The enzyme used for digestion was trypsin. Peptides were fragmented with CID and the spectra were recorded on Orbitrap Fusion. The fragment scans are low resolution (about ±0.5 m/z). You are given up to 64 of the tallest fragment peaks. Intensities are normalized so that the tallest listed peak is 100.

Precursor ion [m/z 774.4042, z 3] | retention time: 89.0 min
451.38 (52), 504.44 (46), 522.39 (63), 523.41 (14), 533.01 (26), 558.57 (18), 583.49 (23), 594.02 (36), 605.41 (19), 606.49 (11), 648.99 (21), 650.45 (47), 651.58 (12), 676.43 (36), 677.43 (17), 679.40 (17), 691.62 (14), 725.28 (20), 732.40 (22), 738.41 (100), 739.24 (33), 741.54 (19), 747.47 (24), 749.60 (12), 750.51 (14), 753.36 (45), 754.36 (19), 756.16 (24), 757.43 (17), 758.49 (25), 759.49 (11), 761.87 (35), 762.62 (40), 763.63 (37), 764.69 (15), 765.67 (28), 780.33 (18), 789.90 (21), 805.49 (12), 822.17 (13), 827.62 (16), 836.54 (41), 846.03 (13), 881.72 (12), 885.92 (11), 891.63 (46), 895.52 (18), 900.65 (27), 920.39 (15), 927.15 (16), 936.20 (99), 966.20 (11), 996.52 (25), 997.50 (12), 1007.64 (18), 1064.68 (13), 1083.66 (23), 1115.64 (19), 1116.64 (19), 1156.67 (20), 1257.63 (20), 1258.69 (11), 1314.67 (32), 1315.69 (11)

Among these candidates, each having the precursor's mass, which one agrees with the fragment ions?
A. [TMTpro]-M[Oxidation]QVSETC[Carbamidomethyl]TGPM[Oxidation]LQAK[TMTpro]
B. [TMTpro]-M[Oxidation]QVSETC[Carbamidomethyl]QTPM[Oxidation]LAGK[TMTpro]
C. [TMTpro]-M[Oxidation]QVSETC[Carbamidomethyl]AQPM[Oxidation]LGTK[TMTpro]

The answer is A, [TMTpro]-M[Oxidation]QVSETC[Carbamidomethyl]TGPM[Oxidation]LQAK[TMTpro]. Number of matched b and y ions: 16 for A, 8 for B and 8 for C.

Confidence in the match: 99%
What each peak is: 451.38 is y_1 | 504.44 is y_6²⁺ or y_2-H2O | 522.39 is y_2 | 523.41 is y_2 M+1 | 533.01 is y_7²⁺ | 583.49 is y_8²⁺ | 648.99 is b_9-H2O²⁺ | 650.45 is y_3 | 651.58 is y_3 M+1 | 679.40 is b_3 | 822.17 is y_12²⁺ | 827.62 is b_12-H2O²⁺ | 836.54 is b_12²⁺ | 891.63 is b_13-H2O²⁺ | 895.52 is b_5 | 900.65 is b_13²⁺ | 936.20 is b_14²⁺ | 996.52 is b_6 | 997.50 is b_6 M+1 | 1007.64 is y_6 | 1064.68 is y_7 | 1156.67 is b_7 | 1257.63 is b_8 | 1258.69 is b_8 M+1 | 1314.67 is b_9 | 1315.69 is b_9 M+1